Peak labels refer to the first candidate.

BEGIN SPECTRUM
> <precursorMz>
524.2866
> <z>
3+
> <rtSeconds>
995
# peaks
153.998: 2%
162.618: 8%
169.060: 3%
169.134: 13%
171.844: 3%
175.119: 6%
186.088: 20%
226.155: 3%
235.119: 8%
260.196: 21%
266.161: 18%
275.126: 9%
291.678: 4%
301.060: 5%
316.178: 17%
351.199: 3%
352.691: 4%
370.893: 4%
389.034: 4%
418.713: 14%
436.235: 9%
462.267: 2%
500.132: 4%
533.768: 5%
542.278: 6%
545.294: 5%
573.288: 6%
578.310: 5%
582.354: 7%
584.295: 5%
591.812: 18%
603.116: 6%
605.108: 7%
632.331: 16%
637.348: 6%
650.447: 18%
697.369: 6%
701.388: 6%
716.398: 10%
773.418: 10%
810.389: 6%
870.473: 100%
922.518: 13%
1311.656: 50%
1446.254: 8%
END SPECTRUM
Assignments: y2+ +IK (260.196); y7+ (716.398); y8+ +G (773.418); y9+ +P (870.473); b2+ +AN (186.088); b4+ +IH (436.235); b5+ +H (573.288); b6+ +K (701.388); b6++ (351.199); b11++ (542.278); b12++ +V (591.812); b13+ +E (1311.656); b2-NH3+ (169.060); b11-NH3++ (533.768); a5+ (545.294); int KP (226.155); int HK (266.161); int HH (275.126)
Likeliest peptide: ANIHHKPGGGNVEIK (0.99)
PTMs: none | Precursor mass error: +0.3 ppm | Share of listed intensity explained: 60% | Bonds covered: 9 of 14 | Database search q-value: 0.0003 | Neutral mass: 1569.838 Da | Order not shown by the fragments: A1-N2, I3-H4, G9-N11, I14-K15

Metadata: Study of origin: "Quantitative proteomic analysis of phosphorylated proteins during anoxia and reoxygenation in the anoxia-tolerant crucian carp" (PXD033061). The sample was taken from Carassius carassius. Sample conditions: material: brain; extract: phosphopeptides (TiO2 enrichment). Proteolysis was carried out with trypsin. Acquisition was done on Q Exactive.